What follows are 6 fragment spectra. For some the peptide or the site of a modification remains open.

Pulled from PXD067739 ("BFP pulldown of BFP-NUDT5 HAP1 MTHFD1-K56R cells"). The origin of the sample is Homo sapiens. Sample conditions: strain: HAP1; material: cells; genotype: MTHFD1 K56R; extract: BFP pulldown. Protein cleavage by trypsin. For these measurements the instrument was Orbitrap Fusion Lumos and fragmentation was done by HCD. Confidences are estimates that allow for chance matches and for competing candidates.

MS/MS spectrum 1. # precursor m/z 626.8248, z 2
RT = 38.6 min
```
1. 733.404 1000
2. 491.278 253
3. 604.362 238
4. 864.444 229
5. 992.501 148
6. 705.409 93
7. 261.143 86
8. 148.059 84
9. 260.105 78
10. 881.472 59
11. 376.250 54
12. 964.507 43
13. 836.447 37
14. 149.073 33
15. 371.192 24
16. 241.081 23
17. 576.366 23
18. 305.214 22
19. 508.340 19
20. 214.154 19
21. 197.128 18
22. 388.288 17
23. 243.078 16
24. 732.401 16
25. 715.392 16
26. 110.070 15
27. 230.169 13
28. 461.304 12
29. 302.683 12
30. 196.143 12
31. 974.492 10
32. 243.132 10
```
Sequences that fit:
1. [TMTpro]-ADLEMQIE (99%)
Elemental formula: C47[13C]7H90N10[15N]2O19S
Error: +0.7 ppm
Order not fixed by the main ion series: none
Fragment matches:
  148.059 y1 +E
  261.143 y2 +I
  376.250 b1 +[TMTpro]-A
  491.278 b2 +D
  604.362 b3 +L
  733.404 b4 +E
  864.444 b5 +M
  992.501 b6 +Q
  243.132 y2-H2O
  371.192 y3-H2O
  715.392 b4-H2O
  974.492 b6-H2O
  576.366 a3
  705.409 a4
  836.447 a5
  964.507 a6
  260.105 int. MQ
  305.214 whole tag

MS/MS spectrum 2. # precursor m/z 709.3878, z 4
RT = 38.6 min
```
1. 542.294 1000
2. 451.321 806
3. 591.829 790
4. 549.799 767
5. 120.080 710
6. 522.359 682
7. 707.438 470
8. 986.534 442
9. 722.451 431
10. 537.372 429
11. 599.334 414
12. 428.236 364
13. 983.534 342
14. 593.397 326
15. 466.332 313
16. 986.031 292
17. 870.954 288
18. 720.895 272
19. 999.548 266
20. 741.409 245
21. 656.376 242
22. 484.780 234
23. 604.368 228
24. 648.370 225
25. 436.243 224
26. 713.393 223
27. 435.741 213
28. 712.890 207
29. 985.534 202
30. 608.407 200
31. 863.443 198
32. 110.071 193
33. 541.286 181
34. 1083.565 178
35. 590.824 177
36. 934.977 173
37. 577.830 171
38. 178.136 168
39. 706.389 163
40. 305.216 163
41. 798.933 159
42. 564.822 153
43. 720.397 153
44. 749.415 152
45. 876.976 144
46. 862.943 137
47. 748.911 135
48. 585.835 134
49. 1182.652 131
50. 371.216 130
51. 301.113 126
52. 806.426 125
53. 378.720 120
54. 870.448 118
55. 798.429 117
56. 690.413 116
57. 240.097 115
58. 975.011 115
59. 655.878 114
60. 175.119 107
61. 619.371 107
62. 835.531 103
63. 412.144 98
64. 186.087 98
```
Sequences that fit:
1. [TMTpro]-LGEHN[Deamidated]IEVLEGNEQFINAAK[TMTpro] (35%)
2. something unlisted (65%)
Fragment matches:
  451.321 y1 +K[TMTpro]
  522.359 y2 +A
  593.397 y3 +A
  707.438 y4 +N
  806.426 y19+++
  604.368 b3 +[TMTpro]-LGE
  741.409 b4 +H
  371.216 b4++
  549.799 b7++ +N[Deamidated]IE
  599.334 b8++ +V
  655.878 b9++ +L
  720.397 b10++ +E
  748.911 b11++ +G
  870.448 b13++ +NE
  690.413 y4-NH3
  541.286 b7-NH3++
  590.824 b8-NH3++
  110.071 immonium H
  120.080 immonium F
  305.216 whole tag
  749.415 b11++ iso1

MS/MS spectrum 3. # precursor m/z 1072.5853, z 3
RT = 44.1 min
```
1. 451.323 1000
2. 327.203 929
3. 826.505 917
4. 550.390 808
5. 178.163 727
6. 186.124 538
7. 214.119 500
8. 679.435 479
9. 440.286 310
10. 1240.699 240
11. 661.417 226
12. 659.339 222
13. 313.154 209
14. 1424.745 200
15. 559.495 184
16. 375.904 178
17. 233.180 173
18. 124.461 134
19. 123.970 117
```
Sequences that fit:
1. NVLIFDLGGGTFDVSILTIEDGIFEVK[TMTpro] (90%)
Elemental formula: C143[13C]7H236N30[15N]2O45
Error: +0.1 ppm
Order not fixed by the main ion series: N1-V2, F5-I23
Fragment matches:
  451.323 y1 +K[TMTpro]
  550.390 y2 +V
  679.435 y3 +E
  826.505 y4 +F
  214.119 b2 +NV
  327.203 b3 +L
  440.286 b4 +I
  661.417 y3-H2O
  186.124 a2

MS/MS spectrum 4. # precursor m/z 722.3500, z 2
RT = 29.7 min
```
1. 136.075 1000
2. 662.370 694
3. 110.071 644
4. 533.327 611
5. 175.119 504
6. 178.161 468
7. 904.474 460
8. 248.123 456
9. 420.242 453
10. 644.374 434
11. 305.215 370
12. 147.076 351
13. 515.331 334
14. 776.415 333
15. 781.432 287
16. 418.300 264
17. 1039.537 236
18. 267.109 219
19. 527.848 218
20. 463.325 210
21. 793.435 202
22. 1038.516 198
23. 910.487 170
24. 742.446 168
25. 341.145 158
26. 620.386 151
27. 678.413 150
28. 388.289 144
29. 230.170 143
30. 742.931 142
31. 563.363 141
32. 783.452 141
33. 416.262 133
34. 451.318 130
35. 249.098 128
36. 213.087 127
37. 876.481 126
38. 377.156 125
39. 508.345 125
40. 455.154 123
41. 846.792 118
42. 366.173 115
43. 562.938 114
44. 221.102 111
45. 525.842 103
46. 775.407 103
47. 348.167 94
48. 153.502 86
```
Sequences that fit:
1. [TMTpro]-DIENQYETQ (99%)
Elemental formula: C55[13C]7H95N13[15N]2O24
Error: +0.3 ppm
Order not fixed by the main ion series: Y6-E7
Fragment matches:
  147.076 y1 +Q
  248.123 y2 +T
  420.242 b1 +[TMTpro]-D
  533.327 b2 +I
  662.370 b3 +E
  776.415 b4 +N
  904.474 b5 +Q
  876.481 a5
  136.075 immonium Y
  305.215 whole tag

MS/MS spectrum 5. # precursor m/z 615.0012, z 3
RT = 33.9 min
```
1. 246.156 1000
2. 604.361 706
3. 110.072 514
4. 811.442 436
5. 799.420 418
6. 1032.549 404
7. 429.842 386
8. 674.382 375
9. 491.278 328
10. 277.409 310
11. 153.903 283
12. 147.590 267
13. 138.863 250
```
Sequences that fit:
1. [TMTpro]-DALVAEEHLTVDAR (90%)
Elemental formula: C73[13C]7H132N20[15N]2O27
Error: +0.5 ppm
Order not fixed by the main ion series: D1-A2, V4-E7, L9-D12, A13-R14
Fragment matches:
  246.156 y2 +AR
  674.382 y6
  811.442 y7 +H
  491.278 b2 +[TMTpro]-DA
  604.361 b3 +L
  1032.549 b7
  799.420 b12++
  110.072 immonium H

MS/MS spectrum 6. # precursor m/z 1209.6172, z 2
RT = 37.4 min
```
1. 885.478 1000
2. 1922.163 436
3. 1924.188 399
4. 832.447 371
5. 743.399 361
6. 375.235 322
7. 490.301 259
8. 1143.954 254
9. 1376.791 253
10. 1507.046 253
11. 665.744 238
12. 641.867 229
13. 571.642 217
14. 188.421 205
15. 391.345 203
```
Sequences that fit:
1. [TMTpro]-GQVGGEINVEMDAAPGVDLSR (90%)
Elemental formula: C95[13C]7H169N27[15N]2O36S
Error: +0.7 ppm
Order not fixed by the main ion series: G1-E6, I7-D12, P15-D18, L19-R21
Fragment matches:
  375.235 y3 +LSR
  743.399 y7
  885.478 y9 +AA
  832.447 b6